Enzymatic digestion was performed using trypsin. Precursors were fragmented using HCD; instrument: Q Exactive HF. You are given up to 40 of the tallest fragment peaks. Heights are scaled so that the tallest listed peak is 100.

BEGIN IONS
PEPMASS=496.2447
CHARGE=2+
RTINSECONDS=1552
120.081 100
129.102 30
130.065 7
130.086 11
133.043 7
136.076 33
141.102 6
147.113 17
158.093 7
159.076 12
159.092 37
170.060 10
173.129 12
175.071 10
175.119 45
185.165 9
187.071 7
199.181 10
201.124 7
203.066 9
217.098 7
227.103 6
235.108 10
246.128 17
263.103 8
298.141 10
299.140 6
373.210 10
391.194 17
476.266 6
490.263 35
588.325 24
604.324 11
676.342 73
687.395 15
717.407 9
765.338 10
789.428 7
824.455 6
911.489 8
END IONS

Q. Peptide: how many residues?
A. The peptide is 8 residues long.

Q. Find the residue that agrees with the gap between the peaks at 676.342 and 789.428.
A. It works out to 113.086, which fits leucine or isoleucine (L/I) (residue mass 113.084).

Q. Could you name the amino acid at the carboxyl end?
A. R = arginine.

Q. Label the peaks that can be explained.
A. y1-NH3 158.09 | imm W 159.09 | a2 175.07 | y1 175.12 | b2 203.07 | b3-H2O 298.14 | y3 391.19 | y4 490.26 | y5 676.34 | y6 789.43

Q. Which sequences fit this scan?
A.
1. DSIWVTDR (confidence 99%)
Likely co-fragmented peptide: FDSPESHVGVAWR (3+), giving b2 263.10 | y5 588.33 | y6 687.40 | y7 824.46 | y8 911.49